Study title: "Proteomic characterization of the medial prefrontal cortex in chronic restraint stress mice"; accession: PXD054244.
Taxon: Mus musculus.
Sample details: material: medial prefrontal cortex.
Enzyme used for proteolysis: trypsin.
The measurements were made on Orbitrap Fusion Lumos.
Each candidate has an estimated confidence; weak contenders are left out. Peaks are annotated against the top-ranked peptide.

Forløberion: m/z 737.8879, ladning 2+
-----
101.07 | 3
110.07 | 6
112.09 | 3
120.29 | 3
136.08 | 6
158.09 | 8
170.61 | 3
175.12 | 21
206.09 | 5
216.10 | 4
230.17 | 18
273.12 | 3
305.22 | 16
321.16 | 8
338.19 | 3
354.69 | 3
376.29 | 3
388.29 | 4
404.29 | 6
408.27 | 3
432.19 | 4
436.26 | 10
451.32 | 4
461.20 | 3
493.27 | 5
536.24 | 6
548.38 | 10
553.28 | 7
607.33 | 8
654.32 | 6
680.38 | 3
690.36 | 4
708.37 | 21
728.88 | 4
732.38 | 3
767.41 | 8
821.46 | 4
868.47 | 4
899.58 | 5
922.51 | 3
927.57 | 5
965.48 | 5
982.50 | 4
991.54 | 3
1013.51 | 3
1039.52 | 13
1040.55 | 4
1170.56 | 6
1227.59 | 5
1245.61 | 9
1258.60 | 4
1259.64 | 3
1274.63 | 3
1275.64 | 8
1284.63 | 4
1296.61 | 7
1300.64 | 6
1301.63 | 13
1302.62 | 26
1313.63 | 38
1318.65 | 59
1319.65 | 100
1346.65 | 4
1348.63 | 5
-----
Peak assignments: {"175.12": "y1 +R", "338.19": "y2 +Y", "553.28": "y4 +SQ", "654.32": "y5 +T", "767.41": "y6 +L", "868.47": "y7 +T", "982.50": "y8 +N", "1039.52": "y9 +G", "436.26": "b1 +[+304.2071]-M", "493.27": "b2 +G", "607.33": "b3 +N", "708.37": "b4 +T", "821.46": "b5 +L", "922.51": "b6 +T", "1300.64": "b9 +SQY", "158.09": "y1-17", "321.16": "y2-17", "536.24": "y4-17", "965.48": "y8-17", "690.36": "b4-18", "408.27": "a1", "680.38": "a4", "728.88": "parent-18^2", "273.12": "internal GNT", "101.07": "immonium Q", "112.09": "immonium R-17", "136.08": "immonium Y", "305.22": "tag ion"}
Call: [+304.2071]-MGNTLTSQYR
Probability correct: 99%
Modified residues: a TMTpro tag on the N-terminus
Monoisotopic mass: 1473.7571 Da
Matched intensity: 33%
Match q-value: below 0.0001
Measured neutral mass: 1473.761 Da
Order taken from the database: S7-Q8